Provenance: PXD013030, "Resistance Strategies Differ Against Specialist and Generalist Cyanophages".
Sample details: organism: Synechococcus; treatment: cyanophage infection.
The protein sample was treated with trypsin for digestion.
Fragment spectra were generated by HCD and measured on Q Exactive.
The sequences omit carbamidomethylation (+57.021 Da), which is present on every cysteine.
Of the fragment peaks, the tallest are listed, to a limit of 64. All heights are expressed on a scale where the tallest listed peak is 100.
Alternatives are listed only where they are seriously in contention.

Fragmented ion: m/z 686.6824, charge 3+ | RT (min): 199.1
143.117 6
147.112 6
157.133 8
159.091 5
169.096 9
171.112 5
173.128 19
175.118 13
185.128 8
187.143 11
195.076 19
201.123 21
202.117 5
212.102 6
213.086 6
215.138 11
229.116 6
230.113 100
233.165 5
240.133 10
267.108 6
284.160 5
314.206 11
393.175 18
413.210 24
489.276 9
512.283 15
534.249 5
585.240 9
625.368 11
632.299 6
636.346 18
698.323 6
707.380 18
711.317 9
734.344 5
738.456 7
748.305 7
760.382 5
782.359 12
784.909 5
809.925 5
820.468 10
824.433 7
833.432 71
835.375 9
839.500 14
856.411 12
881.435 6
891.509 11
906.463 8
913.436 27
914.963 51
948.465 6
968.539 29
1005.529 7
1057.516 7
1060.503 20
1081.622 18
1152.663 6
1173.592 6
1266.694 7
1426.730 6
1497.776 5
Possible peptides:
  TQYPAACNAIETLLVHEK - confident
Modifications: only the fixed ones; Elemental formula: C90H144N24O29S; Calculated mass: 2057.0252 Da; Precursor mass error: +0.1 ppm; Bond coverage: 15 of 17; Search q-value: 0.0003; Precursor neutral mass: 2057.025 Da; Residues the ladder does not order: T1-Q2, H16-E17
What each peak is:
143.117 6 none
147.112 6 y1
157.133 8 int. AI-CO
159.091 5 none
169.096 9 int. PA
171.112 5 none
173.128 19 none
175.118 13 none
185.128 8 int. AI
187.143 11 int. TL-CO
195.076 19 none
201.123 21 none
202.117 5 a2
212.102 6 b2-H2O
213.086 6 b2-NH3
215.138 11 int. TL
229.116 6 none
230.113 100 b2
233.165 5 none
240.133 10 int. PAA
267.108 6 int. HE
284.160 5 none
314.206 11 none
393.175 18 b3
413.210 24 y3
489.276 9 none
512.283 15 y4
534.249 5 none
585.240 9 int. PAACNA
625.368 11 y5
632.299 6 b6
636.346 18 none
698.323 6 none
707.380 18 none
711.317 9 none
734.344 5 none
738.456 7 y6
748.305 7 none
760.382 5 none
782.359 12 none
784.909 5 y14++
809.925 5 none
820.468 10 none
824.433 7 y15-H2O++
833.432 71 y15++
835.375 9 none
839.500 14 y7
856.411 12 none
881.435 6 none
891.509 11 none
906.463 8 y16-NH3++
913.436 27 none
914.963 51 y16++
948.465 6 none
968.539 29 y8
1005.529 7 none
1057.516 7 none
1060.503 20 none
1081.622 18 y9
1152.663 6 y10
1173.592 6 none
1266.694 7 y11
1426.730 6 y12
1497.776 5 y13